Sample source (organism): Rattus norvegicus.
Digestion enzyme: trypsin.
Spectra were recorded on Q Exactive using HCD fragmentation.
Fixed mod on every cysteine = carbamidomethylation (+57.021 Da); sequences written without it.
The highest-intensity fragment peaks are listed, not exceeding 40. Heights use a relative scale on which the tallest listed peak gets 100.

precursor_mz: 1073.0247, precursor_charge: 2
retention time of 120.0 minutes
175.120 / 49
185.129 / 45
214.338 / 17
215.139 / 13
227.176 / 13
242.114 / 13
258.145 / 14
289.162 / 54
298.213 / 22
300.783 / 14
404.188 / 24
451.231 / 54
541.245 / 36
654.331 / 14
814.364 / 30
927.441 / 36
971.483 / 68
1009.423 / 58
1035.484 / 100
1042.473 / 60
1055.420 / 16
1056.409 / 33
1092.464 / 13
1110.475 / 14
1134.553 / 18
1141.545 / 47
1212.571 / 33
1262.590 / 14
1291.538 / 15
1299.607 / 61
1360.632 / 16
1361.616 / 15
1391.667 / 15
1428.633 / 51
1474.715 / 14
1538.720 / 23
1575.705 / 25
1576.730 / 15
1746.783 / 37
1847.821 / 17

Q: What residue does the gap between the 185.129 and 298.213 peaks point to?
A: Peak-to-peak difference 113.084; matches leucine or isoleucine (L/I), residue mass 113.084.

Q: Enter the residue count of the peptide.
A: It contains 19 residues.

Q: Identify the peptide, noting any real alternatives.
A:
* ALLTGNFESAVDLCLHDNR | secure

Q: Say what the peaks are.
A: y1 (175.120), y2 (289.162), y3 (404.188), y4 (541.245), y5 (654.331), y6 (814.364), y7 (927.441), y8 (1042.473), y9 (1141.545), y10 (1212.571), y11 (1299.607), y12 (1428.633), y13 (1575.705), y15 (1746.783), y16 (1847.821), b2 (185.129), b3 (298.213), b14-NH3 (1474.715), LT internal (215.139), LL internal (227.176), SAV internal (258.145)